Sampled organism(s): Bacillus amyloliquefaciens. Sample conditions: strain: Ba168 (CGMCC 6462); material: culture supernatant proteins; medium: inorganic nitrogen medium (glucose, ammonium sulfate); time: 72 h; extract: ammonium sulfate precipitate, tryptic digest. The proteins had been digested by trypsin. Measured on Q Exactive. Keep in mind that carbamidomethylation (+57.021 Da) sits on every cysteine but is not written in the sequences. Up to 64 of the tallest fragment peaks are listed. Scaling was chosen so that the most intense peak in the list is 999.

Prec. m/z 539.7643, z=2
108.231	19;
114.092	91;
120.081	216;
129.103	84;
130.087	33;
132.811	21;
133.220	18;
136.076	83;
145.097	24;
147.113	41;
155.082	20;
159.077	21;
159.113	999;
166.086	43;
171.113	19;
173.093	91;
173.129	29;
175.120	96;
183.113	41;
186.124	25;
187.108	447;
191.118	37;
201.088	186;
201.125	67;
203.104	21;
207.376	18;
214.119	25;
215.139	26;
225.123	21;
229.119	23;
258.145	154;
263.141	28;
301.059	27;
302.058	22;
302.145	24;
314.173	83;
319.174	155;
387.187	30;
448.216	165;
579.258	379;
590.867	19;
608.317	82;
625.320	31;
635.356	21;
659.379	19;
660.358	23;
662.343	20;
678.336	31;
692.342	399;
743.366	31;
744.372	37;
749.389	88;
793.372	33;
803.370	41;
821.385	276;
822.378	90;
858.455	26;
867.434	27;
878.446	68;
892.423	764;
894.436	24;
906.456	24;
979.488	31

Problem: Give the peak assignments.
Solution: 175.12: y1; 319.17: y3; 448.22: y4; 579.26: y5; 692.34: y6; 821.39: y7; 892.42: y8; 187.11: b2; 258.15: b3; 387.19: b4; 302.15: y3-NH3; 803.37: y7-H2O; 159.11: a2; 171.11: int(VA); 173.09: int(AE-CO); 201.09: int(AE); 314.17: int(AEL)

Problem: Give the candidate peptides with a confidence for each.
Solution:
- SVAELMESGR 99%

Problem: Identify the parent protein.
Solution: Urease subunit gamma (ureA, A0AAP4DHM7), residues 52 to 61.

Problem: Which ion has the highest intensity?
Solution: The ion observed at m/z 159.113 is a2. It represents the first 2 residues (SV), charge 1+, minus CO.

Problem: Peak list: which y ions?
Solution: y1, y3, y4, y5, y6, y7 and y8.